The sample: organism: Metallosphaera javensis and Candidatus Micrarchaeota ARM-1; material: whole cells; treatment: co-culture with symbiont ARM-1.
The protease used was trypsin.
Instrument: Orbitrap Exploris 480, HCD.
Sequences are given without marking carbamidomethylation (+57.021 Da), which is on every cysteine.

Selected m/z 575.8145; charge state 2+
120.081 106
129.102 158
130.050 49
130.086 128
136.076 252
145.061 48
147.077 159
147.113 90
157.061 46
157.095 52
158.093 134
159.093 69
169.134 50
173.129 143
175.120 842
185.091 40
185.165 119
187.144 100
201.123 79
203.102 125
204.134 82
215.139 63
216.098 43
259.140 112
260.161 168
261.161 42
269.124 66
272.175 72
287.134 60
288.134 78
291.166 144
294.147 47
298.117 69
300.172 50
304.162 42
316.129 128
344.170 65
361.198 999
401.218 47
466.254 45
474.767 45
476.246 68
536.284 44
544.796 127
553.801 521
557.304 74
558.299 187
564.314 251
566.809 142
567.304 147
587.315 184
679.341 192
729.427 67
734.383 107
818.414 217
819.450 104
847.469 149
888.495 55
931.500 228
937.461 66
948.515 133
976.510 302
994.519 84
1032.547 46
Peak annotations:
120.081	immonium F
158.093	y1-NH3
175.120	y1
185.091	b2-H2O
187.144	int(TI-CO)
203.102	b2
215.139	int(TI)
261.161	int(FL)
287.134	y2-NH3
304.162	y2
466.254	y7-NH3^2
474.767	y7^2
564.314	y4
566.809	precursor-H2O^2
567.304	precursor-NH3^2
587.315	b5
679.341	y5
734.383	b6
818.414	y6-NH3
847.469	b7
931.500	y7-NH3
948.515	a8
976.510	b8
1032.547	y8-NH3
Hits:
1. TTIRDFLER (prob. 0.99)
Calculated mass: 1149.6142 Da
Share of listed intensity explained: 43%
Bonds covered: 6 of 8
Neutral mass: 1149.614 Da
Order taken from the database: I3-R4